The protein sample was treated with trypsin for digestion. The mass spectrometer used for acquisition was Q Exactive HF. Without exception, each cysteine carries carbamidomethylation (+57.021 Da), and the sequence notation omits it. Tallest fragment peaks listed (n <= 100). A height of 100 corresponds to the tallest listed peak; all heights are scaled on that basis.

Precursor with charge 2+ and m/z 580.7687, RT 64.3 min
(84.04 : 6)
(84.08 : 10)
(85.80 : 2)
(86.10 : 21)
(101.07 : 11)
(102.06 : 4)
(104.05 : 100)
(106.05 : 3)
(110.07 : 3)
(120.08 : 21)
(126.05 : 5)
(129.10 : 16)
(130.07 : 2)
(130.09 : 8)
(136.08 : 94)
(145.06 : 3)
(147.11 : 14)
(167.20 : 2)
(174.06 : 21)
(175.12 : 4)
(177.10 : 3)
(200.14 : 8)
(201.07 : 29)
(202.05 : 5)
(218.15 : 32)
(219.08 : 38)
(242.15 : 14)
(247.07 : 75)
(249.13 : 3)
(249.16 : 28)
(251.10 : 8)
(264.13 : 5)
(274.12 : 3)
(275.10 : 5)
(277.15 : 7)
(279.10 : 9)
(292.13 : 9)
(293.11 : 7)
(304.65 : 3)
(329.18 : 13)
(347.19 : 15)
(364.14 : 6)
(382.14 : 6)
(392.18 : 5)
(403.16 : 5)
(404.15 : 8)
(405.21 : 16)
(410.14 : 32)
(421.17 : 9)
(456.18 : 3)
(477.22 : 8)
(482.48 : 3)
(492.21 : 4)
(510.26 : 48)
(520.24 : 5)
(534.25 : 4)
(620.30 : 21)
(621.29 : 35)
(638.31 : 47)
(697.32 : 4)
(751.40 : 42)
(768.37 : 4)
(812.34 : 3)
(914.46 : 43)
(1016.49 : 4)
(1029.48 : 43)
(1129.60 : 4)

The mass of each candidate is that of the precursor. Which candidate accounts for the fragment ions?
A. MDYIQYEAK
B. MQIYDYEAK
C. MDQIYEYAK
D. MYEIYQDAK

Best fit: A

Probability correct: 0.99
Peak annotations: 84.04 [imm E-H2O], 84.08 [imm K-NH3], 86.10 [imm L/I], 101.07 [imm Q], 102.06 [imm E], 104.05 [imm M], 129.10 [y1-H2O], 130.09 [y1-NH3], 136.08 [imm Y], 147.11 [y1], 200.14 [y2-H2O], 218.15 [y2], 219.08 [a2], 242.15 [internal IQ], 247.07 [b2], 249.16 [internal YI-CO], 251.10 [internal DY-CO], 264.13 [internal QY-CO], 275.10 [internal YE-H2O], 277.15 [internal YI], 279.10 [internal DY], 292.13 [internal QY], 293.11 [internal YE], 329.18 [y3-H2O], 347.19 [y3], 382.14 [a3], 392.18 [internal DYI], 403.16 [internal QYE-H2O], 405.21 [internal YIQ], 410.14 [b3], 421.17 [internal QYE], 492.21 [internal QYEA], 510.26 [y4], 520.24 [internal DYIQ], 534.25 [internal IQYE], 620.30 [y5-H2O], 621.29 [y5-NH3], 638.31 [y5], 751.40 [y6], 914.46 [y7], 1029.48 [y8]